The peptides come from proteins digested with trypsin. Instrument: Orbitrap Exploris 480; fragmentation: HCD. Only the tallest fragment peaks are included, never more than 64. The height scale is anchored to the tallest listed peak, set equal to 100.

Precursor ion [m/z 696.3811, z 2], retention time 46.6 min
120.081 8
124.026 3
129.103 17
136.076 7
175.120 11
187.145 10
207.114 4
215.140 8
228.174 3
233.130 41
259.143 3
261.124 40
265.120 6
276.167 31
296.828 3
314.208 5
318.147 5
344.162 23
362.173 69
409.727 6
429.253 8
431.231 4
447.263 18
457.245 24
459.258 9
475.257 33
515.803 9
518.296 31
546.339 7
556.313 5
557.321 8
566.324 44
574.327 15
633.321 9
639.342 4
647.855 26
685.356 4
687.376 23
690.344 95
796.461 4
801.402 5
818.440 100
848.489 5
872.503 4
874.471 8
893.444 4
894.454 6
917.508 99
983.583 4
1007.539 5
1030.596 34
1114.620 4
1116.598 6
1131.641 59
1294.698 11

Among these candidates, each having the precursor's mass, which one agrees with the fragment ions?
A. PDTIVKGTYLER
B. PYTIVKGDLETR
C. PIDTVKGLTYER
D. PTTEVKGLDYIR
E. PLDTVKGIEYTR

B, peptide PYTIVKGDLETR.

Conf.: firm
Marked peaks: [(136.076, "Y immonium"), (175.120, "y1"), (187.145, "internal-TI-CO"), (215.140, "internal-TI"), (228.174, "internal-VK"), (233.130, "a2"), (259.143, "y2-NH3"), (261.124, "b2"), (265.120, "internal-YT"), (276.167, "y2"), (314.208, "internal-TIV"), (344.162, "b3-H2O"), (362.173, "b3"), (409.727, "y7(2+)"), (447.263, "a4"), (457.245, "b4-H2O"), (459.258, "y8(2+)"), (475.257, "b4"), (515.803, "y9(2+)"), (518.296, "y4"), (556.313, "b5-H2O"), (557.321, "y10-H2O(2+)"), (566.324, "y10(2+)"), (574.327, "b5"), (633.321, "y5"), (639.342, "y11-NH3(2+)"), (647.855, "y11(2+)"), (687.376, "precursor-H2O(2+)"), (690.344, "y6"), (818.440, "y7"), (874.471, "b8"), (917.508, "y8"), (1030.596, "y9"), (1114.620, "y10-NH3"), (1116.598, "b10"), (1131.641, "y10"), (1294.698, "y11")]